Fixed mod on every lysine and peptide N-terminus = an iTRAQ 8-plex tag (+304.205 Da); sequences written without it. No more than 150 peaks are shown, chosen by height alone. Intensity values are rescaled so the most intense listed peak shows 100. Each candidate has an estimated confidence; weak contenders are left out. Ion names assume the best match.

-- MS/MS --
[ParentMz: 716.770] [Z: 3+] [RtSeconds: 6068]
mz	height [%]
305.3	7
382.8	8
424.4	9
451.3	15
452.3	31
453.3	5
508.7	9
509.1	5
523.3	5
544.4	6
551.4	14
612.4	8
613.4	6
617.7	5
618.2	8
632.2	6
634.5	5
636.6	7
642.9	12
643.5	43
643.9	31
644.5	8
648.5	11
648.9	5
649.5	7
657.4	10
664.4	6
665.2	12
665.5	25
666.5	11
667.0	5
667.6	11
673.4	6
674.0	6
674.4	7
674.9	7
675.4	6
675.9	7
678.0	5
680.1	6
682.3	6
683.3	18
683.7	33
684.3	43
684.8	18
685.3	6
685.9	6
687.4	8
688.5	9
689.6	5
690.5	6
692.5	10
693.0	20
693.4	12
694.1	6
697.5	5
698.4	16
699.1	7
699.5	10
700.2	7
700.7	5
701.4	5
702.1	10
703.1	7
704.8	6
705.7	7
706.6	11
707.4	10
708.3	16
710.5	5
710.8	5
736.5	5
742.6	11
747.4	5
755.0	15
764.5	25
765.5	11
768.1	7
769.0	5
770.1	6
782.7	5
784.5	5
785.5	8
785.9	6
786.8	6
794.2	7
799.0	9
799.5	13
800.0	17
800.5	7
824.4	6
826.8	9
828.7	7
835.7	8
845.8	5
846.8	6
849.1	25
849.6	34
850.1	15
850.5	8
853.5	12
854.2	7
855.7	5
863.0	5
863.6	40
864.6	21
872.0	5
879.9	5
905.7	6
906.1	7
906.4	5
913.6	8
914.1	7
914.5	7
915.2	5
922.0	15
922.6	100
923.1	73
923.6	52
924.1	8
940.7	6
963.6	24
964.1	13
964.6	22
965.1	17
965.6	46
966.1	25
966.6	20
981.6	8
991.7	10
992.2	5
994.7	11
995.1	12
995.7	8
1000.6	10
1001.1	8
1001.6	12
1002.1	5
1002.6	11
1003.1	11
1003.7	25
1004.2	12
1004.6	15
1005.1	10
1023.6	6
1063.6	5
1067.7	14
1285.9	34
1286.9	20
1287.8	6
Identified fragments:
mz,ion
451.3,y1
940.7,y3
1285.9,y6
643.5,y6^2
693.0,y7^2
742.6,y8^2
799.5,y9^2
849.1,y10^2
452.3,b1
551.4,b2
665.5,b3
764.5,b4
863.6,b5
922.6,y3-H2O
424.4,a1
453.3,b1 isotope
666.5,b3 isotope
765.5,b4 isotope
864.6,b5 isotope
1286.9,y6 isotope
Interpretation: FVNVVPTFGKK (secure)
Mods: only the fixed ones
Explained intensity: 26%
Order not shown by the fragments: P6-F8, G9-K10

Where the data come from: Sample species: Rattus norvegicus. Sample conditions: strain: Sprague Dawley; material: primary neonatal cardiomyocytes; treatment: anti-Flag immunoprecipitation; medium: DMEM/F12 with 10% fetal bovine serum; mixed conditions: 3 Flag-MEF2A transfected and 3 non-transfected control IPs. Proteins were proteolysed with trypsin. MS instrument: Orbitrap Fusion | fragmentation: CID. Fragment tolerance: 0.5 m/z.